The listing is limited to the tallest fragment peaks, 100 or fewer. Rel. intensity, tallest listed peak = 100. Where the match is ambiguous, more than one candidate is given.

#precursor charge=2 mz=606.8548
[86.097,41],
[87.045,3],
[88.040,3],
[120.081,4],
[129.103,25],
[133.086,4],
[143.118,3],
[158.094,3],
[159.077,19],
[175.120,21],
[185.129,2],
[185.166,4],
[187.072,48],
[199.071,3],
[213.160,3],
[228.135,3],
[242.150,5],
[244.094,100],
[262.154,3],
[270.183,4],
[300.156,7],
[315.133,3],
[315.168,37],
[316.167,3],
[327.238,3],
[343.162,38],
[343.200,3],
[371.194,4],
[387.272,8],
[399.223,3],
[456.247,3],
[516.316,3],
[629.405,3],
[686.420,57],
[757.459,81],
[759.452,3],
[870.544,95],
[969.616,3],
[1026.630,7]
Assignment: DAGVIAGLEVLR (prob. 99%)
Precursor mass error: +6.3 ppm; Matched intensity: 91%; Bonds covered: 9 of 11; Protein: Luminal-binding protein 2 (bip2, Q8T869); Taxon: Dictyostelium discoideum; Residues the ladder does not order: D1-A2, V10-L11
What each peak is:
175.12,y1
387.27,y3
516.32,y4
629.41,y5
686.42,y6
757.46,y7
870.54,y8
969.62,y9
1026.63,y10
187.07,b2
244.09,b3
343.16,b4
456.25,b5
158.09,y1-NH3
88.04,a1
159.08,a2
315.17,a4
185.13,internal IA
185.17,internal VI-CO
213.16,internal VI
228.14,internal AGV
242.15,internal IAG
270.18,internal GVI
300.16,internal GLE
371.19,internal AGLE
399.22,internal GLEV
86.10,L/I immonium

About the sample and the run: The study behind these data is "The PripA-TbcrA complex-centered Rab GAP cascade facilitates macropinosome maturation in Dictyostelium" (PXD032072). The biological source of the sample is Dictyostelium discoideum. The study identifies the PripA-TbcrA complex acting as a Rab GAP cascade during macropinosome maturation in Dictyostelium. Proteins bound to PripA-GFP were pulled down with anti-GFP beads, separated by SDS-PAGE, and each lane was cut into three slices for LC-MS/MS. Protease: trypsin. The fragmentation method was HCD, and the measurements were made on Q Exactive.